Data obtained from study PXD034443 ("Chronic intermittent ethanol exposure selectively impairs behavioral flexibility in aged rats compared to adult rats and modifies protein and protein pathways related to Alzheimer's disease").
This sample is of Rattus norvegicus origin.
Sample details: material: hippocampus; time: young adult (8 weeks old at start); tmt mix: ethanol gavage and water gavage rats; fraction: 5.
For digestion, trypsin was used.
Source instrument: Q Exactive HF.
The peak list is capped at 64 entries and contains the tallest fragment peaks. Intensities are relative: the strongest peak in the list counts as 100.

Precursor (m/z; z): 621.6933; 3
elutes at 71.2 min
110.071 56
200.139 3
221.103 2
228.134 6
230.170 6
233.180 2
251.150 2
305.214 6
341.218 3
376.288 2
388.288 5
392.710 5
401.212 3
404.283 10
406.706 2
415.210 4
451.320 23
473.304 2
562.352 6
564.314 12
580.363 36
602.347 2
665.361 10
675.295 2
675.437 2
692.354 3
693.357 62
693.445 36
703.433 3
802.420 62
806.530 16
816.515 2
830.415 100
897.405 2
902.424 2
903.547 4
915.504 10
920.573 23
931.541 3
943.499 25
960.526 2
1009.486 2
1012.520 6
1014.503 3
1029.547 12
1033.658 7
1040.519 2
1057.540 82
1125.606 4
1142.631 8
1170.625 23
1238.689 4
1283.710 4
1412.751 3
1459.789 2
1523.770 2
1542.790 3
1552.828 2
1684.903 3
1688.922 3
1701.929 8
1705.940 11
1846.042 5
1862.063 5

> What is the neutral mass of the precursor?
In daltons, 1862.058, from (m/z − 1.00728) × 3.

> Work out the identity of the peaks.
110.071 immonium H, 200.139 LN-CO internal, 228.134 LN internal, 251.150 HL internal, 305.214 intact tag, 341.218 LNL internal, 376.288 a1, 404.283 b1, 406.706 b4-H2O²⁺, 451.320 y1, 562.352 y2-H2O, 564.314 b2, 580.363 y2, 665.361 a3, 675.437 y3-H2O, 693.357 b3, 693.445 y3, 802.420 a4, 806.530 y4, 830.415 b4, 903.547 y5-NH3, 915.504 a5, 920.573 y5, 943.499 b5, 1029.547 a6, 1033.658 y6, 1040.519 b6-NH3, 1057.540 b6, 1142.631 a7, 1170.625 b7, 1283.710 b8, 1412.751 b9, 1459.789 y9

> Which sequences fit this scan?
[TMTpro]-VC[Carbamidomethyl]EHLNLLEK[TMTpro] - confident, 99%

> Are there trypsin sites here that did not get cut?
There are none.

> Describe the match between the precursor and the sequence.
Taking 621.6933 as the calculated m/z, the error equals 0.0 ppm.

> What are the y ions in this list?
y1, y2, y3, y4, y5, y6 and y9.